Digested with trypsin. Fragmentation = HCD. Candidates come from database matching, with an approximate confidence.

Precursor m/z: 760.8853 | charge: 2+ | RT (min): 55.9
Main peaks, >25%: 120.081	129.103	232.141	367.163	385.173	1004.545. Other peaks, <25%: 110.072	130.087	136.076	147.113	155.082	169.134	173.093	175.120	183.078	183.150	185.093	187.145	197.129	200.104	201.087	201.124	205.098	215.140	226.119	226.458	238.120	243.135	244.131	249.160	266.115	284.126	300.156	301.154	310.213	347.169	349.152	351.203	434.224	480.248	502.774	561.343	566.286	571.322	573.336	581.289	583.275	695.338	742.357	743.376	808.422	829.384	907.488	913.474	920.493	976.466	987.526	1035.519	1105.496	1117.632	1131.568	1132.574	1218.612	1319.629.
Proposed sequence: ELDKDPFDPLGFK 99%
Modifications: none
Molecular formula: C71H105N15O22
Intensity explained: 21%
Bond coverage: 6 of 12
Neutral mass: 1519.756 Da
Marked peaks: Imm-F (120.08); y1-H2O (129.10); y1-NH3 (130.09); y1 (147.11); a2 (215.14); b2 (243.14); y3 (351.20); y5 (561.34); b5-H2O (583.28); y8 (920.49); y9 (1035.52)